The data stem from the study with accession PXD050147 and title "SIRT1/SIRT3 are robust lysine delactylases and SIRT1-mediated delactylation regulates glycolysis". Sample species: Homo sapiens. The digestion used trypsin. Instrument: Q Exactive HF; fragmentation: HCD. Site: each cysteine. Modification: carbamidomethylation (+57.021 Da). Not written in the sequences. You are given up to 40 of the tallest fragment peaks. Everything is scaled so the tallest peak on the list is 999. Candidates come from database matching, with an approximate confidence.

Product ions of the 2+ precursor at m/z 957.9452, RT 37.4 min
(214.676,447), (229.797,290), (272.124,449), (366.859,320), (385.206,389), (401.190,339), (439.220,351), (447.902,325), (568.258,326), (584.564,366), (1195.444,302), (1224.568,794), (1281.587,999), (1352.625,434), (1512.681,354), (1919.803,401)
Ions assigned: 1281.587 -> y11, 1224.568 -> y10, 272.124 -> b3-H2O, 1352.625 -> y12, 385.206 -> b4-H2O, 439.220 -> y3, 568.258 -> y4
Best match: TTSLCAGPSASK[Lactyl]NEYEK
Conf.: low, 40%
Other contenders: another sequence or form (low, 60%)